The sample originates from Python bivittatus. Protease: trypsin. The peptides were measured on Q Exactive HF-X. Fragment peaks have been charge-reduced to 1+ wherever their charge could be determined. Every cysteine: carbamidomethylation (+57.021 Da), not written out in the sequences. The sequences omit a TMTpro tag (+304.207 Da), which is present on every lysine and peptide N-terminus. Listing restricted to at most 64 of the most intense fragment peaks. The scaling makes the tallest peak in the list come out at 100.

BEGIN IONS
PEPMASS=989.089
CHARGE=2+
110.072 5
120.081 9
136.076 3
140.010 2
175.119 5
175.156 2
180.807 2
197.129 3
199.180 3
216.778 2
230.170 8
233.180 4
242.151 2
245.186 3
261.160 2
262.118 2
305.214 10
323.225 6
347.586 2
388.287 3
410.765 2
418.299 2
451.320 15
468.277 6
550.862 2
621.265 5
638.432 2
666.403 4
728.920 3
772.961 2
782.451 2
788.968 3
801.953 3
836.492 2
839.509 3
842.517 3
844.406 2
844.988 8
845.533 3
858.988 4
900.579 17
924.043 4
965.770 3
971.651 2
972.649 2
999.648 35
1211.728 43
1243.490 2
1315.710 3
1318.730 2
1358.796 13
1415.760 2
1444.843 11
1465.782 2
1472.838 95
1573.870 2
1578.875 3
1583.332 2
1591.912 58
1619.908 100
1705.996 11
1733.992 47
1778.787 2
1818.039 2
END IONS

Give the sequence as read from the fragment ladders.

The precursor ion at m/z 989.089 carries charge 2+, so its neutral mass is 1976.163 Da.

With a proton (1.007) as the starting point, the b ladder from the N-terminus reads:
b1 468.277: +467.270 = Y with the terminal +304.21
b2 900.579: +432.302 = K(+304.21)
b3 999.648: +99.069 = V
b5 1211.728: +212.080 = perhaps D + P (order unknown)
b6 1358.796: +147.068 = F
b7 1472.838: +114.042 = N
b8 1619.908: +147.070 = F
Subtract the last b ion from the whole peptide (MH+, less water): 339.25 = an unread stretch

Result: YKV<gap 212.080>FNF<gap 339.25>, incomplete where a mass is shown.

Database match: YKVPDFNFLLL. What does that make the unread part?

PD weighs 212.080, for the gap of 212.080.
LLL weighs 339.252, for the gap of 339.25.
Total: 1976.163 Da calculated, 1976.163 Da from the precursor.

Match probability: 99%
Assignments:
1619.908 b8
1472.838 b7
1591.912 a8
1211.728 b5
999.648 b3
900.579 b2
1358.796 b6
1444.843 a7
305.214 whole tag
120.081 imm F
468.277 b1
621.265 int(PDFNF)
136.076 imm Y
245.186 y2
197.129 int(VP)
261.160 int(FL)
972.649 a3 13C
262.118 int(FN)
971.651 a3